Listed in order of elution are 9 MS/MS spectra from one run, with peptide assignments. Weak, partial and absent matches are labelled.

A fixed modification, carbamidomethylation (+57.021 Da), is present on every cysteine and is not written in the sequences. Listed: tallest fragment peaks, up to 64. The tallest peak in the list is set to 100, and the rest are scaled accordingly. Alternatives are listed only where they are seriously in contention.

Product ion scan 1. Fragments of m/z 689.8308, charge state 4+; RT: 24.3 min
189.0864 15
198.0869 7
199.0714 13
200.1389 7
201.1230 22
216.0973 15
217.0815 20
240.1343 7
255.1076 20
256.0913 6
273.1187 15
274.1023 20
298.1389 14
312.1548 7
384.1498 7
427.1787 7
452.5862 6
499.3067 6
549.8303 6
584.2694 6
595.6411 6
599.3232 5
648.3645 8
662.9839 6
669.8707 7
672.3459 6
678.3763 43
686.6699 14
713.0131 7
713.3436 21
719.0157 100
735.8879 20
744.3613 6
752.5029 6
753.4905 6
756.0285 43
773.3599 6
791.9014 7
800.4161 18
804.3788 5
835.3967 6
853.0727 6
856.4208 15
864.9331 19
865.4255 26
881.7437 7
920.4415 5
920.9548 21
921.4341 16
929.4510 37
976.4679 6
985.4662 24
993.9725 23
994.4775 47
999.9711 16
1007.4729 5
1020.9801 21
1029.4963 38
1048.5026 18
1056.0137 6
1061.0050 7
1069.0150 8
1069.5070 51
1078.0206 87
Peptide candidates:
* LSEGSQPAEEEEDQETPSRNLRVR - almost certain
Modified residues: none
Error: -2.5 ppm
Source protein: Apoptotic chromatin condensation inducer in the nucleus (ACIN1, Q9UKV3)
Order not fixed by the main ion series: E3-Q6, Q14-E15, P17-R24
Fragment assignments: y8^2 = 499.3067, y9^2 = 549.8303, y11^2 = 678.3763, y11^3 = 452.5862, y12^2 = 735.8879, y13^2 = 800.4161, y14^2 = 864.9331, y15^2 = 929.4510, y16^2 = 993.9725, y16^3 = 662.9839, y17^2 = 1029.4963, y17^3 = 686.6699, y18^2 = 1078.0206, y18^3 = 719.0157, y23^3 = 881.7437, b2 = 201.1230, y11-NH3^2 = 669.8707, y13-NH3^2 = 791.9014, y14-NH3^2 = 856.4208, y15-H2O^2 = 920.4415, y15-NH3^2 = 920.9548, y16-NH3^2 = 985.4662, y17-NH3^2 = 1020.9801, y18-H2O^2 = 1069.0150, y18-NH3^2 = 1069.5070, b3-H2O = 312.1548, b6-H2O = 584.2694, internal SE-CO = 189.0864, internal SQ-H2O = 198.0869, internal SE-H2O = 199.0714, internal SQ = 216.0973, internal SE = 217.0815, internal GSQ-H2O = 255.1076, internal SEG-H2O = 256.0913, internal GSQ = 273.1187, internal SEG = 274.1023, internal PAE = 298.1389, internal PAEE = 427.1787, y16^2 iso1 = 994.4775

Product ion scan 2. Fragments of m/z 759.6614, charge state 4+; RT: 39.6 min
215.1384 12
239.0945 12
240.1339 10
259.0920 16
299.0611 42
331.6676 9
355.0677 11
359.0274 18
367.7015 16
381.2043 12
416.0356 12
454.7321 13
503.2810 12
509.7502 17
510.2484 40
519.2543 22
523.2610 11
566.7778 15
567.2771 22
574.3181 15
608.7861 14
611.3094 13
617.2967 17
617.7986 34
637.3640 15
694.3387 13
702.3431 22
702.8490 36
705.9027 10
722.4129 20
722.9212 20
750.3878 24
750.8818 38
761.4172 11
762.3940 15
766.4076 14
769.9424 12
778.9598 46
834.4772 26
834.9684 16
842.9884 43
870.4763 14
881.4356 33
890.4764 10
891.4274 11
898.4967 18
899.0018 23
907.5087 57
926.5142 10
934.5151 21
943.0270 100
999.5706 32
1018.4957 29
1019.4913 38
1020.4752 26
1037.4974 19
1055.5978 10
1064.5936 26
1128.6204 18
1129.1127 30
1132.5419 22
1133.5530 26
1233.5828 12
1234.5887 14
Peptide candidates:
* QKHSQAVEELAEQLEQTKRVKANLEK selected as M+1 - highly likely
Modified residues: none
Source protein: Myosin-9 (MYH9, P35579)
Order not fixed by the main ion series: Q1-V7, E15-K21, N23-K26
Fragment assignments: y4 = 503.2810, y5 = 574.3181, y12^2 = 722.4129, y13^2 = 778.9598, y14^2 = 842.9884, y15^2 = 907.5087, y16^2 = 943.0270, y17^2 = 999.5706, y19^2 = 1128.6204, b8^2 = 454.7321, b9 = 1037.4974, b9^2 = 519.2543, b11^2 = 611.3094, y14-NH3^2 = 834.4772, y15-H2O^2 = 898.4967, y15-NH3^2 = 899.0018, y16-NH3^2 = 934.5151, b2-NH3 = 240.1339, b6-H2O^2 = 331.6676, b7-NH3 = 762.3940, b7-H2O^2 = 381.2043, b8-NH3 = 891.4274, b9-H2O = 1019.4913, b9-NH3 = 1020.4752, b9-H2O^2 = 510.2484, b10-NH3 = 1133.5530, b10-NH3^2 = 567.2771, internal EE = 259.0920, y12^2 iso1 = 722.9212, y19^2 iso1 = 1129.1127

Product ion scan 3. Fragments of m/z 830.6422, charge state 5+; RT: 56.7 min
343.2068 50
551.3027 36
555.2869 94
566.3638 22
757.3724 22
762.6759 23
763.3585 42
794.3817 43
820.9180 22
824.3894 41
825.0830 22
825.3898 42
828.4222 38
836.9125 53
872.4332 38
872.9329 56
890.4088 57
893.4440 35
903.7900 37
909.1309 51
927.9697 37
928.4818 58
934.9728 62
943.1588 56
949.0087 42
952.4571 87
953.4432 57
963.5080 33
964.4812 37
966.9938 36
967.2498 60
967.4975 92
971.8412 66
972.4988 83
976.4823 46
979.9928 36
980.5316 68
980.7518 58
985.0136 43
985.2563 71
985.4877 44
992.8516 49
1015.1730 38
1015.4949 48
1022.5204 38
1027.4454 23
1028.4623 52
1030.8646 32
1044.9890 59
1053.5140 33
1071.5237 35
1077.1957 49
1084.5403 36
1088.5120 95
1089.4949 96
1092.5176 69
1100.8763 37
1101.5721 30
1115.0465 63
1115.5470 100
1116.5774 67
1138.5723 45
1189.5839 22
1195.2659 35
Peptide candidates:
* IVAPGKGILAADESTGSIAKRLQSIGTENTEENRRFYR selected as M+1 - about even
Fragment assignments: y11^2 = 757.3724, y23^3 = 909.1309, y25^3 = 971.8412, b6 = 566.3638, y7-H2O = 1022.5204

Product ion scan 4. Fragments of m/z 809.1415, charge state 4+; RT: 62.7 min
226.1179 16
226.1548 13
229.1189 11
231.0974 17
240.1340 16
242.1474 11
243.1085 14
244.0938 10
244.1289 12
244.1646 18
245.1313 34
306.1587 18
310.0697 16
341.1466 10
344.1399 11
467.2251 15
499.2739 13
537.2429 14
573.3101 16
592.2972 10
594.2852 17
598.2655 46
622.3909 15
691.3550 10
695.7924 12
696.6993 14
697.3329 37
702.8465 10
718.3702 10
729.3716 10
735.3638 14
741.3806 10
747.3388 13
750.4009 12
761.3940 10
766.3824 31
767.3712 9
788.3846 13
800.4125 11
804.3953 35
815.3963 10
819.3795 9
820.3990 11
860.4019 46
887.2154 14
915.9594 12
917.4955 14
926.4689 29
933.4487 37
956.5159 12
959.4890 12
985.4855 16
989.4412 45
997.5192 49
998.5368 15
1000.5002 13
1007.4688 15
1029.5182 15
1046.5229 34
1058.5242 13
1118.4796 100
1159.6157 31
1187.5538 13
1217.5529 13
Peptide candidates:
* MIMQDKLEKERNDAKNAVEEYVYEMR selected as M+1 - about even
* MIMQDKLEKERNDAKN(+0.98)AVEEYVYEMR - less likely
* MIMQDKLEKERN(+0.98)DAKNAVEEYVYEMR - less likely
Source protein: Heat shock 70 kDa protein 4 (HSPA4, P34932)
Fragment assignments (top candidate): y2 = 306.1587, y4 = 598.2655, y5 = 697.3329, y6 = 860.4019, y7 = 989.4412, y8 = 1118.4796, y9 = 1217.5529, b2 = 245.1313, b6 = 747.3388, b15^2 = 915.9594, b23^3 = 933.4487, precursor-H2O^4 = 804.3953

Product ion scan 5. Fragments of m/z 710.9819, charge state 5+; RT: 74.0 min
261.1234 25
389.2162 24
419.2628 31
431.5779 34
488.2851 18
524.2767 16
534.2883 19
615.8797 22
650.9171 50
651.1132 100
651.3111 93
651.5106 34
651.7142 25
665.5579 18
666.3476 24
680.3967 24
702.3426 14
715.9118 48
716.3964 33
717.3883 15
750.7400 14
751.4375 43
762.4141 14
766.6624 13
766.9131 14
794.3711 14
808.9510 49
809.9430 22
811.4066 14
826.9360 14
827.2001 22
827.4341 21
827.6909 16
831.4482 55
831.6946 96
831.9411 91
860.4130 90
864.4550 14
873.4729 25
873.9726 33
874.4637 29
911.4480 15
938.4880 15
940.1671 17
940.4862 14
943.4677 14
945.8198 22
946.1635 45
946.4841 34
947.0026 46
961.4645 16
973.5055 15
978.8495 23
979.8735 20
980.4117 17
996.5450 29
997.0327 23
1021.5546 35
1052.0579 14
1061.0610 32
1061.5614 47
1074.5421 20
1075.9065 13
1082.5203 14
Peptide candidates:
* NLPYKVTQDELKEVFEDAAEIRLVSKDGKSK selected as M+1 - more likely than not
* N(+0.98)LPYKVTQDELKEVFEDAAEIRLVSKDGKSK - less likely
The extra dalton could be deamidation or an isotope peak.
Source protein: Nucleolin (NCL, P19338)
Fragment assignments (top candidate): y4 = 419.2628, y5 = 534.2883, y11^2 = 615.8797, y12^2 = 680.3967, y13^2 = 715.9118, y14^2 = 751.4375, y15^2 = 808.9510, y16^2 = 873.4729, y17^2 = 947.0026, y18^2 = 996.5450, y19^2 = 1061.0610, y25^3 = 945.8198, y26^3 = 978.8495, y27^3 = 1021.5546, y28^3 = 1075.9065, y8-NH3 = 831.4482, y16-H2O^2 = 864.4550, y17-NH3^2 = 938.4880, y19-H2O^2 = 1052.0579, internal PYK = 389.2162, internal PYKV = 488.2851, internal PYKVTQ = 717.3883, y16^2 iso1 = 873.9726, y19^2 iso1 = 1061.5614

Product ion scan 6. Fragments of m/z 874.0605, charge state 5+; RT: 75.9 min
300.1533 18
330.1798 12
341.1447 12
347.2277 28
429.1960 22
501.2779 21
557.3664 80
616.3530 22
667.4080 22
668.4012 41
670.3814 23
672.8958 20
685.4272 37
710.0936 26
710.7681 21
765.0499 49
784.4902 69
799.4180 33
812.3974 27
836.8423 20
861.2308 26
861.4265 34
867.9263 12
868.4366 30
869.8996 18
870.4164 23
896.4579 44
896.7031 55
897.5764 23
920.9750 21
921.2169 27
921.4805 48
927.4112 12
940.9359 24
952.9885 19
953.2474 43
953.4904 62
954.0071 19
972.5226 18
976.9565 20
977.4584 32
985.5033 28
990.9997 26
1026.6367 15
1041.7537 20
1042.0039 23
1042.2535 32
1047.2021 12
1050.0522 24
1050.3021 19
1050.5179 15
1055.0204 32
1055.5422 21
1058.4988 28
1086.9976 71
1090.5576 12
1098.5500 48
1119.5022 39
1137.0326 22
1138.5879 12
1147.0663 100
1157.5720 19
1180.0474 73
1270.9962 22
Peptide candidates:
* AVEEKIEWLESHQDADIEDFKAKKKELEEIVQPIISK selected as M+1 - highly likely
Modified residues: none
Source protein: Endoplasmic reticulum chaperone BiP (HSPA5, P11021)
Order not fixed by the main ion series: A1-E3, K5-I6, L9-D16, I17-D19, F20-E28, P33-I34, I35-K37
Fragment assignments: y3 = 347.2277, y5 = 557.3664, y6 = 685.4272, y7 = 784.4902, y8 = 897.5764, y9 = 1026.6367, y18^3 = 710.0936, b3 = 300.1533, b4 = 429.1960, b6 = 670.3814, b7 = 799.4180, b8 = 985.5033, b16^2 = 940.9359, b19^2 = 1119.5022, y6-H2O = 667.4080, y6-NH3 = 668.4012

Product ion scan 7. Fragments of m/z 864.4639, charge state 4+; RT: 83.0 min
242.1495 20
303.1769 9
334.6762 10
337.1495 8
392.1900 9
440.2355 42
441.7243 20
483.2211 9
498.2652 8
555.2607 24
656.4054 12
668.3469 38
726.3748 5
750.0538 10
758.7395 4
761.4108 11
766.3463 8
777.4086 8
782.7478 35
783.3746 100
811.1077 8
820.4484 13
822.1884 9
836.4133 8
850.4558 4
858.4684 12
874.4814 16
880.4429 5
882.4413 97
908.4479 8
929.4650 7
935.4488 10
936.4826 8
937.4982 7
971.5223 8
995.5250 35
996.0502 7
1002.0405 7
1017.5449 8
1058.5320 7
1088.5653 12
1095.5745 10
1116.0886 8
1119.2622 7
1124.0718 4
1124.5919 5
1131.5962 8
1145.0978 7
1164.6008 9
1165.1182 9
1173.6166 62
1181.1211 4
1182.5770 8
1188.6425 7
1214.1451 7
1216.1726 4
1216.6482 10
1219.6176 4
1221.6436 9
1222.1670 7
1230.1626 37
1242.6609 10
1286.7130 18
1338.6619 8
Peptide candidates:
* VAAYDKLEKTKTRLQQELDDLLVDLDHQR selected as M+1 - highly likely
Modified residues: none
Source protein: Myosin-9 (MYH9, P35579)
Order not fixed by the main ion series: V1-A3, Y4-L7, E8-E17, Q28-R29
Fragment assignments: y2 = 303.1769, y3 = 440.2355, y4 = 555.2607, y5 = 668.3469, y5^2 = 334.6762, y6 = 783.3746, y6^2 = 392.1900, y7 = 882.4413, y7^2 = 441.7243, y8 = 995.5250, y8^2 = 498.2652, y11 = 1338.6619, y12^2 = 726.3748, b3 = 242.1495, b7 = 761.4108, b17^2 = 1002.0405, b20^2 = 1173.6166, b20^3 = 782.7478, b21^2 = 1230.1626, b21^3 = 820.4484, b22^2 = 1286.7130, y6-NH3 = 766.3463, b20-H2O^2 = 1164.6008, b21-NH3^2 = 1221.6436

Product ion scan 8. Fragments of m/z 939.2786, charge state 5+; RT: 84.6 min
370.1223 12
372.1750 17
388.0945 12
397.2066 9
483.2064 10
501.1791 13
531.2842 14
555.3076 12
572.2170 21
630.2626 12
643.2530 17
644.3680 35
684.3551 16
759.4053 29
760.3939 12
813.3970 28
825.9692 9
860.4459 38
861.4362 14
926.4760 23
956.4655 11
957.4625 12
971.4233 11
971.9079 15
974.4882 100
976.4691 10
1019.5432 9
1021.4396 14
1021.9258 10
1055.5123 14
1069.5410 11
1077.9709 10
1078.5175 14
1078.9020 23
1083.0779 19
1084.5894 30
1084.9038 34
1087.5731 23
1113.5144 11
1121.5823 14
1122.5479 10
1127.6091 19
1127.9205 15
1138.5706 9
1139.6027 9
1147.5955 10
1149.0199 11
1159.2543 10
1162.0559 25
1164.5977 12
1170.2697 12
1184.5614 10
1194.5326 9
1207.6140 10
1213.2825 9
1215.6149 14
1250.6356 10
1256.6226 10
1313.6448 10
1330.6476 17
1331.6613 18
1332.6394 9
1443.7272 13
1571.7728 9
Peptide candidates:
* IAQLEEELEEEQGNTELINDRLKKANLQIDQINTDLNLER - highly likely
Modified residues: none
Error: -6.9 ppm
Source protein: Myosin-9 (MYH9, P35579)
Order not fixed by the main ion series: I1-E5, E11-Q12, G13-L27, N37-R40
Fragment assignments: y4 = 531.2842, y5 = 644.3680, y6 = 759.4053, y7 = 860.4459, y8 = 974.4882, y9 = 1087.5731, y10 = 1215.6149, y11 = 1330.6476, y12 = 1443.7272, y13 = 1571.7728, y28^3 = 1084.5894, y30^3 = 1170.2697, y31^3 = 1213.2825, b5 = 555.3076, b6 = 684.3551, b7 = 813.3970, b8 = 926.4760, b9 = 1055.5123, b10 = 1184.5614, b29^3 = 1121.5823, y8-H2O = 956.4655, y8-NH3 = 957.4625, y9-H2O = 1069.5410, y11-NH3 = 1313.6448, internal LEE = 372.1750, y11 iso1 = 1331.6613

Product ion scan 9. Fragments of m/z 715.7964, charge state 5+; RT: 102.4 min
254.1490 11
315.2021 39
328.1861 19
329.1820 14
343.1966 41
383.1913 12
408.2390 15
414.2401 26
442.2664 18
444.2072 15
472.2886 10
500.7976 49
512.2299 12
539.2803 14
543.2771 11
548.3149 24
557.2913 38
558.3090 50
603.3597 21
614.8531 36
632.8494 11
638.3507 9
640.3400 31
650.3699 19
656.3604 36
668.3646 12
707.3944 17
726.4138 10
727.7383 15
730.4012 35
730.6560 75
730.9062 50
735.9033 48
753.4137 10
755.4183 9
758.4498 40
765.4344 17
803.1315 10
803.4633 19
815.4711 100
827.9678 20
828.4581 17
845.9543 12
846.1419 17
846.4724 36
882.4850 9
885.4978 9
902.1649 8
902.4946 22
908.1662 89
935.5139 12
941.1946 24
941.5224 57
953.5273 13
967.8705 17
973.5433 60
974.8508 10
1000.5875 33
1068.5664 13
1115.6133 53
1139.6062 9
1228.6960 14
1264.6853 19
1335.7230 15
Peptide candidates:
* TGAIVDVPVGEELLGRVVDALGNAIDGKGPIGSKTR selected as M+1 - highly likely
Modified residues: none
Source protein: ATP synthase F(1) complex subunit alpha, mitochondrial (ATP5F1A, P25705)
Order not fixed by the main ion series: T1-I4, G10-E11, G15-D19, A20-L21, P30-I31, G32-R36
Fragment assignments: y5 = 548.3149, y7 = 758.4498, y8 = 815.4711, y8^2 = 408.2390, y9^2 = 472.2886, y10 = 1000.5875, y10^2 = 500.7976, y11 = 1115.6133, y11^2 = 558.3090, y12 = 1228.6960, y12^2 = 614.8531, y13^2 = 650.3699, y14^2 = 707.3944, y15^2 = 735.9033, y17^2 = 827.9678, y22^3 = 727.7383, y23^3 = 765.4344, y24^3 = 803.1315, y25^3 = 846.1419, y27^3 = 908.1662, y28^3 = 941.1946, y29^3 = 973.5433, b4 = 343.1966, b5 = 442.2664, b6 = 557.2913, b7 = 656.3604, b8 = 753.4137, b6-H2O = 539.2803, b7-H2O = 638.3507, a4 = 315.2021, internal PVG = 254.1490, internal IVD = 328.1861, internal PVGE = 383.1913, y24^3 iso1 = 803.4633, y25^3 iso1 = 846.4724, y28^3 iso1 = 941.5224

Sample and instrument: organism=Homo sapiens. Digestion was done with trypsin. Tandem mass spectra were obtained by HCD.